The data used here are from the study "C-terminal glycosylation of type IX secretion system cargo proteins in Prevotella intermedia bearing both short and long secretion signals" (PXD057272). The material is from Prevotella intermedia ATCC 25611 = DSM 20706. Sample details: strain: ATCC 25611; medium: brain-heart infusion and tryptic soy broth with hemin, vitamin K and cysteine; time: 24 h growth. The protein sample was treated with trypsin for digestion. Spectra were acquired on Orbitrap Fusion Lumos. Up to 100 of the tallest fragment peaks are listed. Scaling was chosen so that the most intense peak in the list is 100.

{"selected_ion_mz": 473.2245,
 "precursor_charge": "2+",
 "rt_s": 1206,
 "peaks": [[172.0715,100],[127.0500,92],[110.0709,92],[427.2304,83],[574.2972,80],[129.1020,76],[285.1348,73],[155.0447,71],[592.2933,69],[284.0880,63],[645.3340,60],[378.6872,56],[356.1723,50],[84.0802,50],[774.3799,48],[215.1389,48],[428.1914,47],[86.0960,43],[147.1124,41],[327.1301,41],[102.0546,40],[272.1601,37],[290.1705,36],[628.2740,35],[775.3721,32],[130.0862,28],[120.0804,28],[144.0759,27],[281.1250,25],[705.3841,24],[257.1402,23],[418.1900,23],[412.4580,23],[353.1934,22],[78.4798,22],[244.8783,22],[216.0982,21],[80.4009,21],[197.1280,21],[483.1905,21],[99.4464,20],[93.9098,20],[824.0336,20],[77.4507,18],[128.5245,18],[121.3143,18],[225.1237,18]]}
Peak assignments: 84.08 = immonium K-NH3, 102.05 = immonium E, 110.07 = immonium H, 120.08 = immonium F, 129.10 = y_1-H2O, 130.09 = y_1-NH3, 144.08 = a_2, 147.11 = y_1, 155.04 = b_2-NH3, 172.07 = b_2, 257.14 = internal-FH-CO, 272.16 = y_2-H2O, 281.13 = internal-HE[Methyl], 284.09 = b_3-NH3, 285.13 = internal-FH, 290.17 = y_2, 356.17 = internal-AFH, 378.69 = y_6-H2O^2+, 427.23 = y_3, 428.19 = internal-FHE[Methyl], 574.30 = y_4, 645.33 = y_5, 774.38 = y_6
Possible sequences:
1. GNEAFHE[Methyl]K, probable
Modifications: methylation on E7
Molecular formula: C41H60N12O14
Theoretical neutral mass: 944.4352 Da
Precursor error: -0.8 ppm
Explained intensity: 63%
Bonds covered: 6 of 7
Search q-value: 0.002
Observed mass: 944.434 Da